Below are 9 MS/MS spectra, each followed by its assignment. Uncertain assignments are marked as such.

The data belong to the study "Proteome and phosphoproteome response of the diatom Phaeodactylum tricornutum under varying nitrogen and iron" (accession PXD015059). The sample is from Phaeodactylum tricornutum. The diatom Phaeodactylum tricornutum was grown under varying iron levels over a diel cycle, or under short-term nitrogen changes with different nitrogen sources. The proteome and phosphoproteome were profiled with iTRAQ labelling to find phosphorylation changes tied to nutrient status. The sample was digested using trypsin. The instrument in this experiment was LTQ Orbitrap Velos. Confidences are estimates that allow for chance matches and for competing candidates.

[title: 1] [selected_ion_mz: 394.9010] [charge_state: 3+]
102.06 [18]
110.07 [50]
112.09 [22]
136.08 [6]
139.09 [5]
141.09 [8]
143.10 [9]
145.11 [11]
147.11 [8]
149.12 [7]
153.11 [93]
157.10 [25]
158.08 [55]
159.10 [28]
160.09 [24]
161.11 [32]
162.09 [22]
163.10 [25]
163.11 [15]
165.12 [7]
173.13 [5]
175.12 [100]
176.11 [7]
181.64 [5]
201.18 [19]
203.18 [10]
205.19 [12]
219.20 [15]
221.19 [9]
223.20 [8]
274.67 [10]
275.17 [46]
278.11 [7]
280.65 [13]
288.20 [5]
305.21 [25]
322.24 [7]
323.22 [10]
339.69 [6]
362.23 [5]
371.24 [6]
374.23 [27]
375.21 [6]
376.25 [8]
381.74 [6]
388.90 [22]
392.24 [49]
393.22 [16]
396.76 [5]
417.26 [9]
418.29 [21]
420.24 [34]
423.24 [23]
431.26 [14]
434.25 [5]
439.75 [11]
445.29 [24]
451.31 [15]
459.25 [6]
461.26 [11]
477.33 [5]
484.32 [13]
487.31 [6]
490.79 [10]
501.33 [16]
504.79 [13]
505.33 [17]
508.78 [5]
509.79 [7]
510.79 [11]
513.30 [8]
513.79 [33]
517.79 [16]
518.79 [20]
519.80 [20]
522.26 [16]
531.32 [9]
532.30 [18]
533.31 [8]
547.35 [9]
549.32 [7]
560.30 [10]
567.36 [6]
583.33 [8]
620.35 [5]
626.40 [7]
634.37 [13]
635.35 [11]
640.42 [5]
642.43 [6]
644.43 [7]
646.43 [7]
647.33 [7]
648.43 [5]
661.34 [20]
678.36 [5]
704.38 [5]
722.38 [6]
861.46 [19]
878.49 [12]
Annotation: [(175.12, "y1 +R"), (549.32, "y4 +AFR"), (275.17, "y4^2+"), (678.36, "y5 +E"), (339.69, "y5^2+"), (392.24, "b1 +(itraq8)-S"), (505.33, "b2 +I"), (634.37, "b3 +E"), (504.79, "b6^2+ +AFR"), (461.26, "y3-NH3"), (531.32, "y4-H2O"), (532.30, "y4-NH3"), (661.34, "y5-NH3"), (487.31, "b2-H2O"), (477.33, "a2"), (388.90, "p-H2O^3+"), (375.21, "internal-AFR"), (102.06, "imm E"), (112.09, "imm R-NH3"), (305.21, "whole tag")]
Sequences that fit: {"(itraq8)-SIEAFRR": "moderate"}
Observed mass: 1181.681 Da

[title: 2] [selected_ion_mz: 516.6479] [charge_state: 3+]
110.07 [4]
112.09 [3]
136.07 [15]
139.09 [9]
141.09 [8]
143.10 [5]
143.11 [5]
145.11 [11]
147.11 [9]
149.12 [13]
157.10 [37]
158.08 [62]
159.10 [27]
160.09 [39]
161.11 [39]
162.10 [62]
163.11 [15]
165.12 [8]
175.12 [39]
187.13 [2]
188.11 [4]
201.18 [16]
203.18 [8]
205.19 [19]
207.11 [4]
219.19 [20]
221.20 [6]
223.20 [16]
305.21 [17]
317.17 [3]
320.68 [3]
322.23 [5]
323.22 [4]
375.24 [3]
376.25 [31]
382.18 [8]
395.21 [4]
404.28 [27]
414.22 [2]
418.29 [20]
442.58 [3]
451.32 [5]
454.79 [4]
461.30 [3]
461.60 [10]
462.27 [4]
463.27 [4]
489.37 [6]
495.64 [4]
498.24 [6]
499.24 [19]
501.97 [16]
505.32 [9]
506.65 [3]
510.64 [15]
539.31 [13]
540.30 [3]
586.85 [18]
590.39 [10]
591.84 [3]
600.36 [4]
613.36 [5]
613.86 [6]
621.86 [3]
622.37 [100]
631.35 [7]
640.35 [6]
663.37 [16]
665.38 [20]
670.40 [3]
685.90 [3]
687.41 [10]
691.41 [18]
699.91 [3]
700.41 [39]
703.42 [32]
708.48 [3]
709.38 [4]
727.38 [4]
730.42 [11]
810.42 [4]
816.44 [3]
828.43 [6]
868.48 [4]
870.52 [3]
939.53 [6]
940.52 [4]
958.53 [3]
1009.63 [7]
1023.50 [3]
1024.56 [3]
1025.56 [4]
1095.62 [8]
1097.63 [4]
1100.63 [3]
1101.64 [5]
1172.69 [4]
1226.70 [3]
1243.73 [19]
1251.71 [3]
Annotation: [(175.12, "y1 +R"), (454.79, "y5^2+"), (1009.63, "y6 +T"), (505.32, "y6^2+"), (1172.69, "y7 +Y"), (586.85, "y7^2+"), (376.25, "b1 +(itraq8)-A"), (539.31, "b2 +Y"), (640.35, "b3 +T"), (727.38, "b4 +S"), (828.43, "b5 +T"), (687.41, "b7^2+ +LK(itraq8)"), (590.39, "y2-NH3"), (709.38, "b4-H2O"), (810.42, "b5-H2O"), (510.64, "p-H2O^3+"), (112.09, "imm R-NH3"), (136.07, "imm Y"), (305.21, "whole tag")]
Sequences that fit: {"(itraq8)-AYTSTLK(itraq8)R": "very high"}
Protein: Phosphoglycerate mutase (PGAM_4, B7GEI2) | Location: 104-111 | Organism: Phaeodactylum tricornutum | Observed mass: 1546.922 Da

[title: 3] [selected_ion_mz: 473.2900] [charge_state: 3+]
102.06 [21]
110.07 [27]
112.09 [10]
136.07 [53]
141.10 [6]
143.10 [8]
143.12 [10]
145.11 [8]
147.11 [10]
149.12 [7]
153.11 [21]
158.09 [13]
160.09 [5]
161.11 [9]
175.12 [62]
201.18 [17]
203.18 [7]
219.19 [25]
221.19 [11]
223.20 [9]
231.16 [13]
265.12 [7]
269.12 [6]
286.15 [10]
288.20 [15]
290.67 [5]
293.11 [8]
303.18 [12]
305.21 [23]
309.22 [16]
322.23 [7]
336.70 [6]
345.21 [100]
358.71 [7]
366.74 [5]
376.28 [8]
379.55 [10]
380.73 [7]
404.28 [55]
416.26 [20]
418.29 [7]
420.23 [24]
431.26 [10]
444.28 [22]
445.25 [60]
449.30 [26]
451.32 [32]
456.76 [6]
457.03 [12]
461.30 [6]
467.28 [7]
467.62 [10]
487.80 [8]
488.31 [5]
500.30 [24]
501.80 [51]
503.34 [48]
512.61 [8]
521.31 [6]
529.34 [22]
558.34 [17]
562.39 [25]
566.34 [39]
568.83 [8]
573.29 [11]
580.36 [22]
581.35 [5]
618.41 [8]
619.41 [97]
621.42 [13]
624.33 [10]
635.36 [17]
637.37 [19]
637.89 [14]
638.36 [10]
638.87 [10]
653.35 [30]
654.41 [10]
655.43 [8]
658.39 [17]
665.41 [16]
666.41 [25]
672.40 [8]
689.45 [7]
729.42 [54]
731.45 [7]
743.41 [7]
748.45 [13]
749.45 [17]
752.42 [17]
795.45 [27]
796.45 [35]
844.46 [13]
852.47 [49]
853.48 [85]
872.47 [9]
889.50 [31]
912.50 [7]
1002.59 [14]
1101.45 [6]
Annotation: [(175.12, "y1 +R"), (303.18, "y2 +Q"), (416.26, "y3 +L"), (529.34, "y4 +I"), (658.39, "y5 +E"), (729.42, "y6 +A"), (844.46, "y7 +D"), (231.16, "b1^2+ +(itraq8)-R"), (345.21, "b3^2+ +ID"), (380.73, "b4^2+ +A"), (889.50, "b5 +E"), (445.25, "b5^2+"), (1002.59, "b6 +I"), (501.80, "b6^2+"), (558.34, "b7^2+ +L"), (158.09, "y1-NH3"), (286.15, "y2-NH3"), (672.40, "b3-NH3"), (336.70, "b3-NH3^2+"), (872.47, "b5-NH3"), (467.28, "p-H2O^3+"), (102.06, "imm E"), (112.09, "imm R-NH3"), (467.62, "p-H2O^3+ 13C")]
Sequences that fit: {"(itraq8)-RIDAEILQR": "high"}
Protein: Sugar phosphate phosphatase (PTTT1_LOCUS47000, A0A8J9XBU4) | Location: 37-45 | Organism: Phaeodactylum tricornutum | Observed mass: 1416.848 Da

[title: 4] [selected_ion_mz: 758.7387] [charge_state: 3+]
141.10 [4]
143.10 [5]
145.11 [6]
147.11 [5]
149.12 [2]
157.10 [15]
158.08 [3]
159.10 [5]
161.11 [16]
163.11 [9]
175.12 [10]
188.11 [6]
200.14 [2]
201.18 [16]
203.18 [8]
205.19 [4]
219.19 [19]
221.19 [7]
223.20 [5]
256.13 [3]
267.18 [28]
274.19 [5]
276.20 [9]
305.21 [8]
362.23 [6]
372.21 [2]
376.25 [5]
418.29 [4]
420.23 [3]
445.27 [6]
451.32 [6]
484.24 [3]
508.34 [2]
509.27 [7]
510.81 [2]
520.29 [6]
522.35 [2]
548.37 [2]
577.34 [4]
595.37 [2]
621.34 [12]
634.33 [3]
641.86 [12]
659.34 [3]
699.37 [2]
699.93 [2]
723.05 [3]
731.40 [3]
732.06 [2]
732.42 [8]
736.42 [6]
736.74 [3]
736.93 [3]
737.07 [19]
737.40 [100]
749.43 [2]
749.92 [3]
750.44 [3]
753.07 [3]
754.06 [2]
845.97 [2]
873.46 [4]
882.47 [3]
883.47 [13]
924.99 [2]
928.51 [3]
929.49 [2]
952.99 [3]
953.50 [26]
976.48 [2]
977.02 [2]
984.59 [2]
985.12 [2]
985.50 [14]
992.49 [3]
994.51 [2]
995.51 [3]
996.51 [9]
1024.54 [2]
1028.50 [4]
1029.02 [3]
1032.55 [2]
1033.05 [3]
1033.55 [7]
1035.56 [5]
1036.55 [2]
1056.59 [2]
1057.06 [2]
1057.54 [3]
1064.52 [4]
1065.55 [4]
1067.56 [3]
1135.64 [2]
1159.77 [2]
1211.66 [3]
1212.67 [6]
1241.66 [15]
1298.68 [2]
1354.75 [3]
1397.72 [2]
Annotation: [(175.12, "y1 +R"), (520.29, "y4 +PFT"), (634.33, "y5 +N"), (577.34, "y7^2+ +SK(itraq8)"), (641.86, "y8^2+ +E"), (1397.72, "y9 +D"), (699.37, "y9^2+"), (883.47, "y13^2+"), (362.23, "b1 +(itraq8)-G"), (509.27, "b2 +M(ox)"), (992.49, "b7"), (1135.64, "y7-H2O"), (445.27, "b2-CH4SO"), (928.51, "b7-CH4SO"), (1057.54, "b8-CH4SO"), (737.40, "p-CH4SO^3+"), (753.07, "p-NH3^3+"), (305.21, "whole tag")]
Sequences that fit: {"(itraq8)-GM(ox)PSALDESK(itraq8)NPFTR": "high"}
Protein: Uncharacterized protein (PTTT1_LOCUS31203, A0A8J9SA88) | Location: 350-364 | Organism: Phaeodactylum tricornutum | Observed mass: 2273.194 Da

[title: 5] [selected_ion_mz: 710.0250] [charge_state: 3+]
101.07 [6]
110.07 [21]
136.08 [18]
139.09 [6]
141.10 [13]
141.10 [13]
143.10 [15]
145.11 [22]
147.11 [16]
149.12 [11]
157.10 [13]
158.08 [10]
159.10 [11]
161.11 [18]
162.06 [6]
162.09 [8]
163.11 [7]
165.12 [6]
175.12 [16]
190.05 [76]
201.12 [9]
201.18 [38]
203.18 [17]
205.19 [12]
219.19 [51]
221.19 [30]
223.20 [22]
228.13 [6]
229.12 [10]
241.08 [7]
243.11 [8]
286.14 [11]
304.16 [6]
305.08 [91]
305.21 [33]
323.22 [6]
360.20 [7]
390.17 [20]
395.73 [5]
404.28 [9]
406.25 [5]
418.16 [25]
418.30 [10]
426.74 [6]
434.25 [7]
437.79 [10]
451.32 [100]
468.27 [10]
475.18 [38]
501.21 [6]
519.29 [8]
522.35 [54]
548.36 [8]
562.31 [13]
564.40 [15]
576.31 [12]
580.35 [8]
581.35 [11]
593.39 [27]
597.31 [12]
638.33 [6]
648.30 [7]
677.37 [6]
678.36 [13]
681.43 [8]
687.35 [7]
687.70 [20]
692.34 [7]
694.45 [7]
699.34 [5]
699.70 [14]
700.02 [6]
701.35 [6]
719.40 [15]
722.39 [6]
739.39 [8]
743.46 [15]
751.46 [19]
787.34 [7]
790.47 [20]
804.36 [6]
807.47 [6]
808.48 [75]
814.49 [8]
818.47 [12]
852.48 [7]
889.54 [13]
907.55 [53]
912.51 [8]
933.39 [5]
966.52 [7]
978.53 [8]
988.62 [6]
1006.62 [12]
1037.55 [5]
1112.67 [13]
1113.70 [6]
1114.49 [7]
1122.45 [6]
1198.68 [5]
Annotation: [(451.32, "y1 +K(itraq8)"), (522.35, "y2 +A"), (593.39, "y3 +A"), (751.46, "y5 +GT"), (808.48, "y6 +G"), (907.55, "y7 +V"), (1006.62, "y8 +V"), (912.51, "y16^2+"), (190.05, "b1 +(ac)-M(ox)"), (305.08, "b2 +D"), (418.16, "b3 +L"), (475.18, "b4 +G"), (1122.45, "b10"), (790.47, "y6-H2O"), (395.73, "y6-H2O^2+"), (889.54, "y7-H2O"), (988.62, "y8-H2O"), (241.08, "b2-CH4SO"), (162.06, "a1"), (390.17, "a3"), (157.10, "internal-VG"), (201.12, "internal-DL-CO"), (228.13, "internal-QV"), (229.12, "internal-DL"), (243.11, "internal-NQ"), (286.14, "internal-DLG"), (101.07, "imm Q")]
Sequences that fit: {"(ac)-M(ox)DLGFGNSNQVVGGTAAK(itraq8)": "very high"}
Protein: Thioredoxin domain-containing protein (PTTT1_LOCUS31897, A0A8J9TQX0) | Location: 1-18 | Organism: Phaeodactylum tricornutum | Observed mass: 2127.053 Da

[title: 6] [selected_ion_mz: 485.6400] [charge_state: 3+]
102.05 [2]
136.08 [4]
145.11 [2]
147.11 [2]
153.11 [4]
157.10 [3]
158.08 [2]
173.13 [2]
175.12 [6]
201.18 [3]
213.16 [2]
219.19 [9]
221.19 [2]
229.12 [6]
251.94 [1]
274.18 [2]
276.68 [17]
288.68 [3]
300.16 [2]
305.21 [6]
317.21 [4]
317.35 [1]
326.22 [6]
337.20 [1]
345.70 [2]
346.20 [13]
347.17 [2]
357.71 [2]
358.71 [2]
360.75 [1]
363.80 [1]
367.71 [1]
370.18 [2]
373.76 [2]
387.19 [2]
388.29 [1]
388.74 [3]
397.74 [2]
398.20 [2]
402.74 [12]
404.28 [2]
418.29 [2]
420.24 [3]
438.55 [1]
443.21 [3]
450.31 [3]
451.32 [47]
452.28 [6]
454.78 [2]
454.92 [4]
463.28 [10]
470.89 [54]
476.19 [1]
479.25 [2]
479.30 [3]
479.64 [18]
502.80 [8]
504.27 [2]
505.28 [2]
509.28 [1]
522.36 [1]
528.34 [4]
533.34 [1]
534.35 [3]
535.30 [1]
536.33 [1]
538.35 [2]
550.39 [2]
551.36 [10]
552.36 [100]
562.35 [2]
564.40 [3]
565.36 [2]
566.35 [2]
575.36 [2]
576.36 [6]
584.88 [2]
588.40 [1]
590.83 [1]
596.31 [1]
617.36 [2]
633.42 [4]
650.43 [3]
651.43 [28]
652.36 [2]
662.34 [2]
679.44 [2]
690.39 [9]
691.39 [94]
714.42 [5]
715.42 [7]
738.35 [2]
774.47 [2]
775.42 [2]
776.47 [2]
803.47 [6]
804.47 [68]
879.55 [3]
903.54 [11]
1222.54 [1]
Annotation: [(451.32, "y1 +K(itraq8)"), (552.36, "y2 +T"), (276.68, "y2^2+"), (651.43, "y3 +V"), (326.22, "y3^2+"), (879.55, "y5 +DI"), (463.28, "b2 +(itraq8)-SA"), (576.36, "b3 +L"), (691.39, "b4 +D"), (804.47, "b5 +I"), (903.54, "b6 +V"), (633.42, "y3-H2O"), (317.21, "y3-H2O^2+"), (373.76, "y4-H2O^2+"), (479.64, "p-H2O^3+"), (213.16, "internal-IV"), (229.12, "internal-LD"), (300.16, "internal-ALD"), (305.21, "whole tag")]
Sequences that fit: {"(itraq8)-SALDIVTK(itraq8)": "very high"}
Protein: Phytanoyl-CoA dioxygenase (PTTT1_LOCUS26214, A0A8J9X7G7) | Location: 378-385 | Organism: Phaeodactylum tricornutum | Observed mass: 1453.898 Da

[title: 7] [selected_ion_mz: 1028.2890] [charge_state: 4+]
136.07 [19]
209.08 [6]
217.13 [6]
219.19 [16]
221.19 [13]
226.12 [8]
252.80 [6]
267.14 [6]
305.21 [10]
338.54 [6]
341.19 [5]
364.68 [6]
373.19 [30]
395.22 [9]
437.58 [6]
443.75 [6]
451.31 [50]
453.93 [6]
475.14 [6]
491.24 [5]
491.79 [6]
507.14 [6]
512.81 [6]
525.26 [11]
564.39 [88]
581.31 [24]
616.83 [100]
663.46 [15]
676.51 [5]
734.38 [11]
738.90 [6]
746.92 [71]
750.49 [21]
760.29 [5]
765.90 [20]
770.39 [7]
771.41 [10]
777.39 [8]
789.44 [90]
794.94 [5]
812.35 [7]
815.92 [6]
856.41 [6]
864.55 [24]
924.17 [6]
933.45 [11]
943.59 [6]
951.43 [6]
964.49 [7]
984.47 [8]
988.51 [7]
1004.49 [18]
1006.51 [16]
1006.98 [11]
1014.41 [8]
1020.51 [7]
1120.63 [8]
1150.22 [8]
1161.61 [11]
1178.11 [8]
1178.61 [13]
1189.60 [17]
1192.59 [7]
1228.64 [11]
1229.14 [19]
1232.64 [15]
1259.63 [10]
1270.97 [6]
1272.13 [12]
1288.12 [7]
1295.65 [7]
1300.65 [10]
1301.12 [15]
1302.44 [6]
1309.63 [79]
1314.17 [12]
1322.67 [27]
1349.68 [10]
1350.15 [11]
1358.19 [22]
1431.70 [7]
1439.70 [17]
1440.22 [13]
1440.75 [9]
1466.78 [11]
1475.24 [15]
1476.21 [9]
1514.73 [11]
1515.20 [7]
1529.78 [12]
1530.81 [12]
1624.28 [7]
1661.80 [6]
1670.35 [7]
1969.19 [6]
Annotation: [(451.31, "y1 +K(itraq8)"), (564.39, "y2 +L"), (663.46, "y3 +V"), (750.49, "y4 +S"), (864.55, "y5 +N"), (746.92, "y11^2+"), (1178.11, "y18^2+"), (1228.64, "y19^2+ +T"), (1272.13, "y20^2+ +S"), (1322.67, "y21^2+ +T"), (1439.70, "y23^2+ +YA"), (1475.24, "y24^2+ +A"), (789.44, "b5"), (1161.61, "b8 +PFQ"), (1232.64, "b9 +A"), (1466.78, "b11 +YA"), (1309.63, "b21^2+"), (1358.19, "b22^2+ +P"), (1514.73, "b25^2+ +PSE"), (988.51, "y15-H2O^2+"), (1314.17, "y21-NH3^2+"), (1349.68, "y22-NH3^2+"), (1192.59, "b19-H2O^2+"), (1300.65, "b21-H2O^2+"), (1301.12, "b21-NH3^2+"), (226.12, "internal-PQ"), (373.19, "internal-QPF"), (136.07, "imm Y"), (305.21, "whole tag"), (1178.61, "y18^2+ 13C"), (1229.14, "y19^2+ 13C")]
Sequences that fit: {"(itraq8)-TGTPQPFQAYATSTDFVERDTPPSEFANSVLK(itraq8)": "high"}
Protein: p-aminobenzoic acid synthase (PTTT1_LOCUS668, A0A8J9WYB4) | Location: 325-356 | Organism: Phaeodactylum tricornutum | Observed mass: 4109.127 Da

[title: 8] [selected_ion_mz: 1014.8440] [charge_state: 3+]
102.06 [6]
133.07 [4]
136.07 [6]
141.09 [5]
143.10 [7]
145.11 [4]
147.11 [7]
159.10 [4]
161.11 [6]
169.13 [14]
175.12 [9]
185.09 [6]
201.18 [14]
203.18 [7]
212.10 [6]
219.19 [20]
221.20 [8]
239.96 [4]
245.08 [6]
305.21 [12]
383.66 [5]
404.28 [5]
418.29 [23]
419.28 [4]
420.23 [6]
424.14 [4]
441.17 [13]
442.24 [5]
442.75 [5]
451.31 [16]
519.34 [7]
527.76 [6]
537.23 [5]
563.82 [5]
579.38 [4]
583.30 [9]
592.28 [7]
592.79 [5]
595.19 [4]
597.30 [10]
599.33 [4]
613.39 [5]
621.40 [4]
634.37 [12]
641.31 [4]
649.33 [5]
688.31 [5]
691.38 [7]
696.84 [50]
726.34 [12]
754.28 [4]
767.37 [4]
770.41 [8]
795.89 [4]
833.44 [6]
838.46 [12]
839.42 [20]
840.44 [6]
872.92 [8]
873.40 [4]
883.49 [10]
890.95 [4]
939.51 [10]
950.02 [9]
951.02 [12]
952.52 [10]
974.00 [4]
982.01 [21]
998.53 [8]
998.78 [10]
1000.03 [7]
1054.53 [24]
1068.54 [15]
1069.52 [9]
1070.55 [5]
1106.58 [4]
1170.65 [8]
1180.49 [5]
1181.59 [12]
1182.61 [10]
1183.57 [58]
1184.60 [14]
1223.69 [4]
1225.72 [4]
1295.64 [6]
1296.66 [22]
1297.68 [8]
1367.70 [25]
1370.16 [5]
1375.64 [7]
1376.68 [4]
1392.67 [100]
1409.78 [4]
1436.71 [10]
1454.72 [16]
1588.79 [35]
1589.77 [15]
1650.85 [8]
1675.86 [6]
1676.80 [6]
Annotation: [(175.12, "y1 +R"), (597.30, "y5"), (726.34, "y6 +E"), (839.42, "y7 +L"), (952.52, "y8 +I"), (1181.59, "y10 +ND"), (1295.64, "y11 +N"), (1392.67, "y12 +P"), (696.84, "y12^2+"), (1588.79, "y14 +PV"), (1675.86, "y15 +S"), (418.29, "b1 +(itraq8)-L"), (519.34, "b2 +T"), (634.37, "b3 +D"), (691.38, "b4 +G"), (838.46, "b5 +F"), (939.51, "b6 +T"), (1054.53, "b7 +D"), (1183.57, "b8 +E"), (1296.66, "b9 +L"), (1367.70, "b10 +A"), (1454.72, "b11 +S"), (1650.85, "b13 +PV"), (1375.64, "y12-NH3"), (1436.71, "b11-H2O"), (185.09, "internal-SP"), (212.10, "internal-PN"), (245.08, "internal-DE"), (441.17, "internal-PNND"), (102.06, "imm E"), (136.07, "imm Y"), (305.21, "whole tag")]
Sequences that fit: {"(itraq8)-LTDGFTDELASPVPNNDILETSYAR": "very high"}
Protein: SUF system FeS cluster assembly SufBD core domain-containing protein (PTTT1_LOCUS32182, A0A8J9X561) | Location: 266-290 | Organism: Phaeodactylum tricornutum | Observed mass: 3041.510 Da

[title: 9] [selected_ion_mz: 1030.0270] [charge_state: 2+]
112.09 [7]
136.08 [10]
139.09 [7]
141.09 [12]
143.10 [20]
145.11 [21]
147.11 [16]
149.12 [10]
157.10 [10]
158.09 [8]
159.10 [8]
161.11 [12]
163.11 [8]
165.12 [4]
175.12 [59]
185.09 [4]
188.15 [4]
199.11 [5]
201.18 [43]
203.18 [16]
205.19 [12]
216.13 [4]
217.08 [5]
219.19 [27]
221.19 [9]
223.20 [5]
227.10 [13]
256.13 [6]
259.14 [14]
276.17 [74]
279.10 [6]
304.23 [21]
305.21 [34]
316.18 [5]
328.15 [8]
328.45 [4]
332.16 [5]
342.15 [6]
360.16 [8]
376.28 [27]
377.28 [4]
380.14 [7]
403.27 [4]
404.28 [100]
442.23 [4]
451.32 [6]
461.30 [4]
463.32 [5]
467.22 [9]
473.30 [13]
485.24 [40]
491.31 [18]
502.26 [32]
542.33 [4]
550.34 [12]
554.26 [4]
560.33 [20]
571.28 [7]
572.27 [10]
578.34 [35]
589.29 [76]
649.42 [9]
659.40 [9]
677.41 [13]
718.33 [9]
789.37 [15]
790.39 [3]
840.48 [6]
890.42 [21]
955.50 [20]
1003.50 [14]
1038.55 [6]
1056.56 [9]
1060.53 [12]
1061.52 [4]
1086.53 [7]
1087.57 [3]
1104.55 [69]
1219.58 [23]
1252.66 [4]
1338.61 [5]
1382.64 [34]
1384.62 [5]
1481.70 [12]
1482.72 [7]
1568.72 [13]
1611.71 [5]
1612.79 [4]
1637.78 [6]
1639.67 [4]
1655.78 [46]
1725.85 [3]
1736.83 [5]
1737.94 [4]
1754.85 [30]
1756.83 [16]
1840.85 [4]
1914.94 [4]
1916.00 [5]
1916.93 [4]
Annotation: [(175.12, "y1 +R"), (276.17, "y2 +T"), (502.26, "y4 +PE"), (589.29, "y5 +S"), (718.33, "y6 +E"), (789.37, "y7 +A"), (890.42, "y8 +T"), (1003.50, "y9 +L"), (1104.55, "y10 +T"), (1219.58, "y11 +D"), (1382.64, "y12 +Y"), (1481.70, "y13 +V"), (1568.72, "y14 +S"), (1655.78, "y15 +S"), (404.28, "b1 +(itraq8)-V"), (491.31, "b2 +S"), (578.34, "b3 +S"), (677.41, "b4 +V"), (840.48, "b5 +Y"), (955.50, "b6 +D"), (1056.56, "b7 +T"), (158.09, "y1-NH3"), (259.14, "y2-NH3"), (485.24, "y4-NH3"), (571.28, "y5-H2O"), (572.27, "y5-NH3"), (1086.53, "y10-H2O"), (1637.78, "y15-H2O"), (473.30, "b2-H2O"), (560.33, "b3-H2O"), (659.40, "b4-H2O"), (1038.55, "b7-H2O"), (1252.66, "b9-H2O"), (376.28, "a1"), (463.32, "a2"), (550.34, "a3"), (649.42, "a4"), (157.10, "internal-SP-CO"), (185.09, "internal-SP"), (199.11, "internal-PE-CO"), (217.08, "internal-DT"), (227.10, "internal-PE"), (279.10, "internal-YD"), (316.18, "internal-TLT"), (328.15, "internal-PET"), (380.14, "internal-YDT"), (112.09, "imm R-NH3"), (136.08, "imm Y"), (305.21, "whole tag")]
Sequences that fit: {"(itraq8)-VSSVYDTLTAESPETR": "very high"}
Protein: Tim44-like domain-containing protein (PHATRDRAFT_44351, B7FTT7) | Location: 337-352 | Organism: Phaeodactylum tricornutum | Observed mass: 2058.039 Da